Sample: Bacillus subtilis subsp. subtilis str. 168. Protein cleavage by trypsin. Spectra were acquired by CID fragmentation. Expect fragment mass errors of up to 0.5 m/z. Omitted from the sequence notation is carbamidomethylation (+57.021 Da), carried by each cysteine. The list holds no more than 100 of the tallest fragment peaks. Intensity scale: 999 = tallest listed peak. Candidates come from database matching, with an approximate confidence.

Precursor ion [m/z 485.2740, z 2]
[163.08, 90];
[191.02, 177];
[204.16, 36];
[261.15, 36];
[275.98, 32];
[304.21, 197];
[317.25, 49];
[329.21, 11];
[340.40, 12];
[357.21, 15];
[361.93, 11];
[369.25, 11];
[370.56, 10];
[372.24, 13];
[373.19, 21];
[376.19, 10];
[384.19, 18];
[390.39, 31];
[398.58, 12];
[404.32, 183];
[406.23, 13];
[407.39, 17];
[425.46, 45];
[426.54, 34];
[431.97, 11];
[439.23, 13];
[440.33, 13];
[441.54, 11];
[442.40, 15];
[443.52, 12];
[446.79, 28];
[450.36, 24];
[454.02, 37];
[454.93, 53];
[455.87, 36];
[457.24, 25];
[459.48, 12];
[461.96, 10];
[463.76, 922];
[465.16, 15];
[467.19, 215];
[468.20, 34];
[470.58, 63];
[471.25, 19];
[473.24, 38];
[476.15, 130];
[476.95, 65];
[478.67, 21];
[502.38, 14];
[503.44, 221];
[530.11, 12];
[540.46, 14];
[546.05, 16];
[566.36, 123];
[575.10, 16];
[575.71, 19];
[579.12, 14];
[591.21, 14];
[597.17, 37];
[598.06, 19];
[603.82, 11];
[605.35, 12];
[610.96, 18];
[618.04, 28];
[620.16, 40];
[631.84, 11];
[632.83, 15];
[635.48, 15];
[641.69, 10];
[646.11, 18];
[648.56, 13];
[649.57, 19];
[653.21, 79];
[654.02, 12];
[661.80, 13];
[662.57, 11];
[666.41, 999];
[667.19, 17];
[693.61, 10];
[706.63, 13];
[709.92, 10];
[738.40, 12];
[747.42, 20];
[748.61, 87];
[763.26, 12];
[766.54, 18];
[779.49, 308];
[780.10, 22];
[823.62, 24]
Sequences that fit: {"(+43.01)-FIYVSLGK": "fairly confident"}
Precursor error: +0.3 ppm | Share of listed intensity explained: 53% | Backbone bonds with an ion: 6 of 7 | Protein match: Transcription termination/antitermination protein NusA (nusA, P32727) | Position in protein: 149-156 | Residues whose order the peaks leave open: G7-K8
Peak annotations: [(204.16, "y2"), (317.25, "y3"), (404.32, "y4"), (503.44, "y5"), (666.41, "y6"), (779.49, "y7"), (390.39, "y7++"), (191.02, "b1"), (304.21, "b2"), (467.19, "b3"), (566.36, "b4"), (163.08, "a1"), (476.15, "p-H2O++"), (468.20, "b3 isotope")]